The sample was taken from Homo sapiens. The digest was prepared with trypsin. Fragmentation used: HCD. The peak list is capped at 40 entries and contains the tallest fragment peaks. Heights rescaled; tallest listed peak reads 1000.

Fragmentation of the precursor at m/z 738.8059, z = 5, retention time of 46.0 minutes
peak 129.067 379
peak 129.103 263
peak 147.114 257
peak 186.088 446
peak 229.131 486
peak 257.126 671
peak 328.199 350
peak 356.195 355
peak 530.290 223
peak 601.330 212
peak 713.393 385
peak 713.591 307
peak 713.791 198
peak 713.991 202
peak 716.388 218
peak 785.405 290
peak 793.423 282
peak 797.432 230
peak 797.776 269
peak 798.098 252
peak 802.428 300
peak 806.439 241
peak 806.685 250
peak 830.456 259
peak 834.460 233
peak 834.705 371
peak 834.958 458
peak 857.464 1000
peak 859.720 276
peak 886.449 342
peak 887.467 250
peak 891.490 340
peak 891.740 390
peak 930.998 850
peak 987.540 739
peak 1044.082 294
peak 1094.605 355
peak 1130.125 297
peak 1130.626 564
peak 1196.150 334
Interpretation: GAGAVIHTHSKAAVMATLLFPGREFKITHQEMIK (0.99)
Modified residues: none
Elemental formula: C166H269N47O44S2
Organism: Homo sapiens
Observed mass: 3688.993 Da
Interpreted peaks: 857.464 -> y14(2+), 930.998 -> y15(2+), 987.540 -> y16(2+), 257.126 -> b4, 1130.626 -> y19(2+) 13C, 229.131 -> a4, 186.088 -> b3, 129.067 -> b2, 356.195 -> b5, 1094.605 -> y18(2+), 328.199 -> a5, 886.449 -> y7, 802.428 -> b17(2+), 1130.125 -> y19(2+), 1044.082 -> y17(2+), 785.405 -> y6, 793.423 -> b17-H2O(2+), 129.103 -> y1-H2O, 830.456 -> y21(3+), 147.114 -> y1, 797.432 -> y20(3+), 530.290 -> b11(2+), 716.388 -> b15(2+), 601.330 -> b13(2+)